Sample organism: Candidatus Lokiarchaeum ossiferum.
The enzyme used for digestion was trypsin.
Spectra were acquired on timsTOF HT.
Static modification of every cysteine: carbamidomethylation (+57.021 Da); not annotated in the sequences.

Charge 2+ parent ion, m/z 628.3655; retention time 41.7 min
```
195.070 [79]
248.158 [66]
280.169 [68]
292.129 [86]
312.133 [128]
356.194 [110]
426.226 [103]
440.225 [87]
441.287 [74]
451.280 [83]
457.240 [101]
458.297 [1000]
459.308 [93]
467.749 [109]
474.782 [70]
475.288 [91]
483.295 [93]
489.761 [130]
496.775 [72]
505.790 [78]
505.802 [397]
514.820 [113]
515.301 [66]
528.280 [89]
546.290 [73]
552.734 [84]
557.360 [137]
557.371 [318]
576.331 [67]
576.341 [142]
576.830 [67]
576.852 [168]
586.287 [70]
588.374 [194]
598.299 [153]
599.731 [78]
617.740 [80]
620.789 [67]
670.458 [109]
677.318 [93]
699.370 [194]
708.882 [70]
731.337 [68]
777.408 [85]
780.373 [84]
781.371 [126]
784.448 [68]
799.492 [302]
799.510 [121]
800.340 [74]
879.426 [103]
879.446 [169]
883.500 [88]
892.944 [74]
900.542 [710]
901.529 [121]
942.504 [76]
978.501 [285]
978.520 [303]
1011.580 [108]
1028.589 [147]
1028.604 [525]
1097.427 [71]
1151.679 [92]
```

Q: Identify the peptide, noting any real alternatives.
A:
* NIQTEIVPLTK | near certain, 99%

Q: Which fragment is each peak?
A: y2 248.16, b3 356.19, b4 457.24, y4 458.30, y9-H2O++ 505.80, y5 557.37, b5 586.29, y6 670.46, b6 699.37, y7 799.49, y8-NH3 883.50, y8 900.54, y9-NH3 1011.58, y9 1028.60

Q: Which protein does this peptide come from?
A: Glycine dehydrogenase (Decarboxylating) subunit 1 (NEF87_002432, A0ABY6HUW3), residues 175 to 185.

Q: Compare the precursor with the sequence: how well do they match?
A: Computed m/z 628.3665, giving -1.5 ppm error.

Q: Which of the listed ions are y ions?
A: y2, y4, y5, y6, y7, y8 and y9.